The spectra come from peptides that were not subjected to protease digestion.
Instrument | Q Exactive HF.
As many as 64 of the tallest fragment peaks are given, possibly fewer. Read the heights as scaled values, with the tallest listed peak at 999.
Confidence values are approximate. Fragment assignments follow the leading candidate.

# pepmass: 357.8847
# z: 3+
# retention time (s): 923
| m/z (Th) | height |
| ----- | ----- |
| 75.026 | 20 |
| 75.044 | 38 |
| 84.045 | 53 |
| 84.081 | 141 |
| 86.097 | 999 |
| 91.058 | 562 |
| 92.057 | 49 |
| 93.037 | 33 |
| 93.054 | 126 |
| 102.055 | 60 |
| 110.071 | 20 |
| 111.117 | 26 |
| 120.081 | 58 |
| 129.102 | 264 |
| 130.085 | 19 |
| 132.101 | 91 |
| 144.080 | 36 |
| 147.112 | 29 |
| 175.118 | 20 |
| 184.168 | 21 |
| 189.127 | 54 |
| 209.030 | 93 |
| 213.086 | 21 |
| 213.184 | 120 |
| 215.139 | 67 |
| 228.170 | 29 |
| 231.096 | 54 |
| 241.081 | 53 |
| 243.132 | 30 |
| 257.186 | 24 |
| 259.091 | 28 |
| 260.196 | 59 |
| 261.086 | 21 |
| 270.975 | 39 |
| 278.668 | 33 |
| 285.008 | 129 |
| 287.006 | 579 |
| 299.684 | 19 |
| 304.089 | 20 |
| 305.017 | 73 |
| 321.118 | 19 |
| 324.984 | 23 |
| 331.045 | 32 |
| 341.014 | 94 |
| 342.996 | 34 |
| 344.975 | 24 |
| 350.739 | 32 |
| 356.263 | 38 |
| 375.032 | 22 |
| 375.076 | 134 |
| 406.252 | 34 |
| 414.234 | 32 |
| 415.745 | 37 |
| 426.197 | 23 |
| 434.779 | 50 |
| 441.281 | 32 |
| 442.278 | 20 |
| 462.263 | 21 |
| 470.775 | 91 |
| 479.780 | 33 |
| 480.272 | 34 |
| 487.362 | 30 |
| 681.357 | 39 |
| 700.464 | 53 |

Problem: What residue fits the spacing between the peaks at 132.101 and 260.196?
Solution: Observed difference: 128.095. Matching residue: lysine (K). Residue mass: 128.095.

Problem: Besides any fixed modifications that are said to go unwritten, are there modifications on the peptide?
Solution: No.

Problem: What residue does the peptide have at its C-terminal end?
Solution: That is leucine or isoleucine (L/I).

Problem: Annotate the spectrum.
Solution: y1 at 132.10, y2 at 260.20, y4 at 487.36, y7 at 700.46, y7^2 at 350.74, y9^2 at 479.78, b2 at 243.13, b9^2 at 470.78, y8-18^2 at 406.25, b9-17^2 at 462.26, a2 at 215.14, KVK internal at 356.26, imm(E-18) at 84.05, imm(K-17) at 84.08, imm(L/I) at 86.10, imm(E) at 102.06

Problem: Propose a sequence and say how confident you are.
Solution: IEEGGVKVKL
Conf.: firm, 99%
Also possible: n/a

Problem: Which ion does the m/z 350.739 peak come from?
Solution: mz=350.739; ion=y7^2; description=the last 7 residues (GGVKVKL), charge 2+

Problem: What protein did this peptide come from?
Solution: Septin-1 (SEPTIN1, Q8WYJ6), residues 81 to 90.

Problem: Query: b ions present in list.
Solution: b2 and b9.

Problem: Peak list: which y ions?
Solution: y1, y2, y4, y7 and y9.